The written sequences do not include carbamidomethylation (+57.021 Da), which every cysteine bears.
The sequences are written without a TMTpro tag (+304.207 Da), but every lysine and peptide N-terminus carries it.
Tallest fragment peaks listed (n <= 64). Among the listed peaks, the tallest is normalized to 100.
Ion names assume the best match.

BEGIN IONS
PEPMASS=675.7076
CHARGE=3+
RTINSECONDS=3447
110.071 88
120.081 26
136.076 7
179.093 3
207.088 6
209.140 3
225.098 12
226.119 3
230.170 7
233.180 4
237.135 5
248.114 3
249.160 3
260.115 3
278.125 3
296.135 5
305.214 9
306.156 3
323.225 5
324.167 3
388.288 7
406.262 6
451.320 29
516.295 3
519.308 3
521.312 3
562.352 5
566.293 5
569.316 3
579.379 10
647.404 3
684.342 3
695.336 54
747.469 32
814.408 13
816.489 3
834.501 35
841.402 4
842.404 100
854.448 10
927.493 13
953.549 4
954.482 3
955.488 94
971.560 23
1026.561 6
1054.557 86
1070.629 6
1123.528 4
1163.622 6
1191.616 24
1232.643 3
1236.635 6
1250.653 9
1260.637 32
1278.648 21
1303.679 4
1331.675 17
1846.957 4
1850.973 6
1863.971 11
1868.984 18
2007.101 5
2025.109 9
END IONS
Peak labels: 451.320 [y1 +K] | 579.379 [y2 +Q] | 747.469 [y4 +AP] | 834.501 [y5 +S] | 971.560 [y6 +H] | 1070.629 [y7 +V] | 406.262 [b1 +T] | 566.293 [b2 +C] | 695.336 [b3 +E] | 842.404 [b4 +F] | 955.488 [b5 +I] | 1054.557 [b6 +V] | 1191.616 [b7 +H] | 1278.648 [b8 +S] | 562.352 [y2-NH3] | 816.489 [y5-H2O] | 953.549 [y6-H2O] | 1260.637 [b8-H2O] | 1331.675 [b9-H2O] | 814.408 [a4] | 927.493 [a5] | 1026.561 [a6] | 1163.622 [a7] | 1250.653 [a8] | 2025.109 [precursor] | 207.088 [int HS-H2O] | 209.140 [int VH-CO] | 225.098 [int HS] | 226.119 [int PQ] | 237.135 [int VH] | 278.125 [int HSA-H2O] | 296.135 [int HSA] | 306.156 [int VHS-H2O] | 324.167 [int VHS] | 110.071 [H immonium] | 120.081 [F immonium] | 305.214 [whole tag]
Putative peptide: TCEFIVHSAPQK [99%]
Elemental formula: C78[13C]14H147N19[15N]4O25S
Intensity explained: 85%
Precursor neutral mass: 2024.101 Da
Order not shown by the fragments: A9-P10

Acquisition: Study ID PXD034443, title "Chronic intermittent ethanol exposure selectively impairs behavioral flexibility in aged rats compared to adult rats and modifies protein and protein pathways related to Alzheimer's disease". Sample species: Rattus norvegicus. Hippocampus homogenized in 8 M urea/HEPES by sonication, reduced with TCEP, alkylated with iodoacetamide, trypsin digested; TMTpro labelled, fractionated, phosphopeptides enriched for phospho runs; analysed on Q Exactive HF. Sample details: material: hippocampus; time: young adult (8 weeks old at start); tmt mix: ethanol gavage and water gavage rats; fraction: 5. Proteins were cut into peptides with trypsin. Tandem mass spectra were obtained on Q Exactive HF.